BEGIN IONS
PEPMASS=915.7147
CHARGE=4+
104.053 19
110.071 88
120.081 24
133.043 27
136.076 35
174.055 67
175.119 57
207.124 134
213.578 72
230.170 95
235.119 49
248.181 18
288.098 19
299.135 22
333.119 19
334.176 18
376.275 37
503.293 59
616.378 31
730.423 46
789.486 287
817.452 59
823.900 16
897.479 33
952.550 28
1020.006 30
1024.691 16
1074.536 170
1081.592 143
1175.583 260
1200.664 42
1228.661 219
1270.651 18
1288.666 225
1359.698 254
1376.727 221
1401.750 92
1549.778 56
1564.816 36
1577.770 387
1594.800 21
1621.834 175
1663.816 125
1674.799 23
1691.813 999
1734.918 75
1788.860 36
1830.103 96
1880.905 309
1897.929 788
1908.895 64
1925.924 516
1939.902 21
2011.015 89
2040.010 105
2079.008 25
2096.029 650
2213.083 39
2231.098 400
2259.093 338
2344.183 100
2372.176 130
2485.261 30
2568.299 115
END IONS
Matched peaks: {"imm(M)": 104.05, "imm(H)": 110.07, "imm(F)": 120.08, "imm(C(cam))": 133.04, "imm(Y)": 136.08, "y1": 175.12, "PH-CO internal": 207.12, "whole tag": 230.17, "PH internal": 235.12, "PSN internal": 299.14, "W(+31.99)N internal": 333.12, "LGY internal": 334.18, "y5": 503.29, "y6": 616.38, "y7": 730.42, "b3": 789.49, "y8": 817.45, "y9-NH3": 897.48, "b4": 952.55, "b12 2+": 1020.01, "y10": 1074.54, "b5": 1081.59, "y11": 1175.58, "a6": 1200.66, "b6": 1228.66, "y12-H2O": 1270.65, "y12": 1288.67, "b7": 1359.70, "y13": 1401.75, "a8": 1549.78, "y14": 1564.82, "b8": 1577.77, "y15": 1621.83, "y26-NH3 2+": 1663.82, "b9-NH3": 1674.80, "b9": 1691.81, "y16": 1734.92, "b10": 1788.86, "a11": 1897.93, "b11-NH3": 1908.90, "b11": 1925.92, "b13-NH3": 2079.01, "b13": 2096.03, "a14": 2231.10, "b14": 2259.09, "a15": 2344.18, "b15": 2372.18, "b16": 2485.26, "b17-H2O": 2568.30}
Leading candidate: (+229.16)-SK(+229.16)DYEFMW(+31.99)NPHLGYILTC(+57.02)PSNLGTGLR (prob. 0.90)
Mods: a TMT 6/10/11-plex tag on the N-terminus, a TMT 6/10/11-plex tag on K2, dioxidation on W8 and carbamidomethylation on C18
Calculated mass: 3658.8318 Da
Error: -0.6 ppm
Explained intensity: 87%
From protein: Creatine kinase B-type (CKB, P12277)
Protein positions: 266-292
Measured neutral mass: 3658.830 Da
Order not fixed by the main ion series: S1-D3, C18-P19, G23-L26

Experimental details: The biological source of the sample is Homo sapiens. The sample: material: esophageal biopsy; multiplexed: Barrett's esophagus, paired adjacent normal and non-Barrett's control biopsies. Cleavage enzyme: trypsin. The mass spectrometer used for acquisition was Q Exactive HF-X. Fragments with a clear isotope pattern were recalculated as singly charged ions.